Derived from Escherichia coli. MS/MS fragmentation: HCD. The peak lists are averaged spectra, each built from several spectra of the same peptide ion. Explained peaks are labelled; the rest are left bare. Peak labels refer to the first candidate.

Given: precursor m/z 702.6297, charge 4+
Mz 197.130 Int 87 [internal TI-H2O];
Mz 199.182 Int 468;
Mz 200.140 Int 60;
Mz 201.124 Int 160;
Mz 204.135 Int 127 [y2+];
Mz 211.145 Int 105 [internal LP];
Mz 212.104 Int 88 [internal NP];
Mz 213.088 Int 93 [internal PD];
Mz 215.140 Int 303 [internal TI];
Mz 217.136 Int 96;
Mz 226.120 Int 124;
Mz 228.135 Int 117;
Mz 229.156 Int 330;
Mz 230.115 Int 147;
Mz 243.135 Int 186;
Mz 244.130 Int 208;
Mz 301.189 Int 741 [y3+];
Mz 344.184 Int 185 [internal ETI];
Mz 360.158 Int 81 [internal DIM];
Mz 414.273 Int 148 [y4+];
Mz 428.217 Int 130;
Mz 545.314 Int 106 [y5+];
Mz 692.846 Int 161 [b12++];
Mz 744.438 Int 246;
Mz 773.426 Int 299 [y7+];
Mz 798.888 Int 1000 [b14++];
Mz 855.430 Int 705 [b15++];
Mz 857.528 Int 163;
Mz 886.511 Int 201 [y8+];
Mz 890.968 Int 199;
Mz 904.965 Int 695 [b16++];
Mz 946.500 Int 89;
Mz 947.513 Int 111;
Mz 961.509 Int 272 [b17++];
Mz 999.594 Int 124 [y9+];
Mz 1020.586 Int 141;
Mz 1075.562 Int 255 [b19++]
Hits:
- GDRAEETILRENPDLVLLDIMLPGK (0.90)
Modifications: none
Formula: C122H207N33O40S
Monoisotopic mass: 2806.4899 Da
Share of listed intensity explained: 66%
Order not fixed by the main ion series: G1-N12, P13-D14, G24-K25